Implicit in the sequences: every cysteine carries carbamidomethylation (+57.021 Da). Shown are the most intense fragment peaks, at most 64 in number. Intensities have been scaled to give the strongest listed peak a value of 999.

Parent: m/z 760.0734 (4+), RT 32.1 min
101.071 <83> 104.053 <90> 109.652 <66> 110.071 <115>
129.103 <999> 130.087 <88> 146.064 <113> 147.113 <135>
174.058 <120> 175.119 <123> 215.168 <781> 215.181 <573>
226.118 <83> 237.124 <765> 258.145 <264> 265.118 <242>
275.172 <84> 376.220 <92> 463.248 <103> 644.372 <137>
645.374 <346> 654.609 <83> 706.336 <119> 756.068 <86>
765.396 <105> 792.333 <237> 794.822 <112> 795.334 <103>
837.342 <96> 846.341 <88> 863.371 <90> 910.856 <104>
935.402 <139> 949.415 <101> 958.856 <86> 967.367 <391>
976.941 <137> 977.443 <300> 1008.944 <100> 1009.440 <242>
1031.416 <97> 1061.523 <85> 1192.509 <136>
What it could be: {"[+42.0106]-MNNKFDALKDDDSGDHDQNEENSTQK": "99%"}
Modifications: acetylation on the N-terminus; Error: +0.2 ppm; Explained intensity: 44%; Bonds covered: 13 of 25; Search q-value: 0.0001; Taxon: Homo sapiens; Neutral mass: 3036.264 Da
Interpreted peaks:
* 101.071 = immonium Q
* 104.053 = immonium M
* 110.071 = immonium H
* 129.103 = y1-H2O
* 130.087 = y1-NH3
* 146.064 = a1
* 147.113 = y1
* 174.058 = b1
* 258.145 = y2-NH3
* 275.172 = y2
* 376.220 = y3
* 463.248 = y4
* 706.336 = y6
* 792.333 = b6
* 794.822 = y14 2+
* 846.341 = b7-NH3
* 863.371 = b7
* 949.415 = y8
* 958.856 = y17-NH3 2+
* 967.367 = y17 2+
* 1031.416 = y18 2+
* 1192.509 = y10

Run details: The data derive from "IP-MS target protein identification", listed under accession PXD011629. Sample conditions: material: SDS-PAGE gel band of immunoprecipitate; treatment: immunoprecipitation with monoclonal antibody; extract: antibody pull-down, in-gel digest. The protease here was trypsin. For these spectra the fragmentation method was HCD.